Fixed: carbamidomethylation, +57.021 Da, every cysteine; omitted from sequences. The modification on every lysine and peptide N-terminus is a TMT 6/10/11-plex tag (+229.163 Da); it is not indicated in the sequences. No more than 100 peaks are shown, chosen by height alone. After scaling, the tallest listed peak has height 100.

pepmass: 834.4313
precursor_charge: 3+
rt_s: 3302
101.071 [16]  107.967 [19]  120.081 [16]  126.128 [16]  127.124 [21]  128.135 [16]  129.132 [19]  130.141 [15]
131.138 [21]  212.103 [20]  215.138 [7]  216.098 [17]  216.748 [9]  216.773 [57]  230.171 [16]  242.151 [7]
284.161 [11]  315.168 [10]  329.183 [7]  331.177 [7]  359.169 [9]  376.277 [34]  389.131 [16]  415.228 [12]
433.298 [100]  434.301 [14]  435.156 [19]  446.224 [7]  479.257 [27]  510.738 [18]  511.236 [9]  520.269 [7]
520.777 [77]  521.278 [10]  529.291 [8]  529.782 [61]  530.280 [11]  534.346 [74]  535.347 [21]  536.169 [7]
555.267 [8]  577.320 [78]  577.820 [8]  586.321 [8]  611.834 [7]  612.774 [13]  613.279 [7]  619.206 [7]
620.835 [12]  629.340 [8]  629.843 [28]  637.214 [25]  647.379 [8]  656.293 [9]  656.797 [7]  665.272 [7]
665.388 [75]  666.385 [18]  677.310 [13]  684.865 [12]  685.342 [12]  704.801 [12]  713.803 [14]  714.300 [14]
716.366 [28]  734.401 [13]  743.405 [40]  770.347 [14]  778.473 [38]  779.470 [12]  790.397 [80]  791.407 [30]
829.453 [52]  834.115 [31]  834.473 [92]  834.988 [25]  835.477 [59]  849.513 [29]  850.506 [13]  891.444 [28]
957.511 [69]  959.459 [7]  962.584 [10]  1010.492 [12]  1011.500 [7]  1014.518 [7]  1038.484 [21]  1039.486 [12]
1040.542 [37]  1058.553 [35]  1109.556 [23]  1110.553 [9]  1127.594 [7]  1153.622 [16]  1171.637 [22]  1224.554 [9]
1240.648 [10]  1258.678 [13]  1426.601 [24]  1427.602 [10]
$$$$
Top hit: ADCTITM(+15.99)ADSDLLALMTGK (prob. 99%)
Modified residues: oxidation on M7
Precursor error: +3.7 ppm
Explained intensity: 38%
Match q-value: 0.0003
Neutral mass: 2500.272 Da
Stretches of unproven order: A1-T4, A8-D9, S10-D11
Labelled peaks: 126.128 = reporter; 127.124 = reporter; 128.135 = reporter; 129.132 = reporter; 130.141 = reporter; 131.138 = reporter; 230.171 = intact tag; 376.277 = y1+; 389.131 = internal-ADSD; 433.298 = y2+; 434.301 = y2+ isotope; 435.156 = internal-TM(+15.99)AD; 534.346 = y3+; 535.347 = y3+ isotope; 647.379 = y4-H2O+; 665.388 = y4+; 666.385 = y4+ isotope; 677.310 = b4+; 778.473 = y5+; 779.470 = y5+ isotope; 790.397 = b5+; 791.407 = b5+ isotope; 849.513 = y6+; 891.444 = b6+; 962.584 = y7+; 1010.492 = a7+; 1011.500 = a7+ isotope; 1038.484 = b7+; 1039.486 = b7+ isotope; 1224.554 = b9+; 1426.601 = b11+; 1427.602 = b11+ isotope

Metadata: In terms of species, the sample is from Rattus norvegicus. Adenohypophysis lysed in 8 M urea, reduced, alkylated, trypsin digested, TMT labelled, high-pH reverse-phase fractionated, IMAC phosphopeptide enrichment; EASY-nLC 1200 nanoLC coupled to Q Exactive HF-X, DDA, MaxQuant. Conditions of this sample: material: adenohypophysis; multiplexed conditions: negative control and GnRH (gonadorelin) treated. The sample was digested using trypsin. Note that fragmentation was by HCD.